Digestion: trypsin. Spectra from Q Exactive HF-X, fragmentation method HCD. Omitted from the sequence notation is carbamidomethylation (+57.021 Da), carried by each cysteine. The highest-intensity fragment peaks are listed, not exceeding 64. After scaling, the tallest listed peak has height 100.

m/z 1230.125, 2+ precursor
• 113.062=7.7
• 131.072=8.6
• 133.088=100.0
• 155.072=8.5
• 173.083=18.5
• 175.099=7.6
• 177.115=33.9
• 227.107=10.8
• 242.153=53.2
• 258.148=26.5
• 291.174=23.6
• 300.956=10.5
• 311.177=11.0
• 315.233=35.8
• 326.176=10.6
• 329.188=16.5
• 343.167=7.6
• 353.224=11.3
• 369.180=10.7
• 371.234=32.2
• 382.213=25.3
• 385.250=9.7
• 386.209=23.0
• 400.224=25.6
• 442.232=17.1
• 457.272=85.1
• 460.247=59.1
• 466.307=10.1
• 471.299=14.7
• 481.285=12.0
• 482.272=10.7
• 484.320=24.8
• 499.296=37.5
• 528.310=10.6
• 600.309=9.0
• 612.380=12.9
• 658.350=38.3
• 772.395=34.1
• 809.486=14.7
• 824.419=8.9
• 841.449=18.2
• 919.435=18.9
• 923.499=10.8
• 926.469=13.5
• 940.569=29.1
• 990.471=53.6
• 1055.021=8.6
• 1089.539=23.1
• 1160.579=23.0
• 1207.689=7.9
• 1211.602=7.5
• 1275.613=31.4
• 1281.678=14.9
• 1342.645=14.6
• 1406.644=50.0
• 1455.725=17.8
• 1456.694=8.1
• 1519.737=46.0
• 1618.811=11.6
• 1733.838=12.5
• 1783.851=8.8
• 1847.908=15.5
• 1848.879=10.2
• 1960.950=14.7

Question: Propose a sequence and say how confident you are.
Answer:
1) IQSAVLNDVIMDAVAM[Oxidation]NPTPTDK, 0.99

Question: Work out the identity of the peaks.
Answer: y4 = 460.25, y6 = 658.35, y7 = 772.40, y8 = 919.44, y9 = 990.47, y10 = 1089.54, y11 = 1160.58, y12 = 1275.61, y13 = 1406.64, y14 = 1519.74, y15 = 1618.81, y16 = 1733.84, y18 = 1960.95, b2 = 242.15, b3 = 329.19, b4 = 400.22, b5 = 499.30, b6 = 612.38, b8 = 841.45, y4-18 = 442.23, y9-64 = 926.47, y12-64 = 1211.60, y13-64 = 1342.65, b3-18 = 311.18, b4-18 = 382.21, b5-18 = 481.29, b5-17 = 482.27, b8-17 = 824.42, b9-17 = 923.50, b12-18 = 1281.68, a5 = 471.30, int(SAV) = 258.15, int(LND) = 343.17, int(SAVL) = 371.23, int(QSAV) = 386.21

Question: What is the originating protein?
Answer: GTPase Der (der, A0A2R8A0H8, Carnobacterium divergens), residues 355 to 377; the same sequence is also encoded elsewhere (other genes: 1).

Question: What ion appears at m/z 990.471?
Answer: At m/z 990.471: y9, corresponding to the last 9 residues (AMNPTPTDK), charge 1+.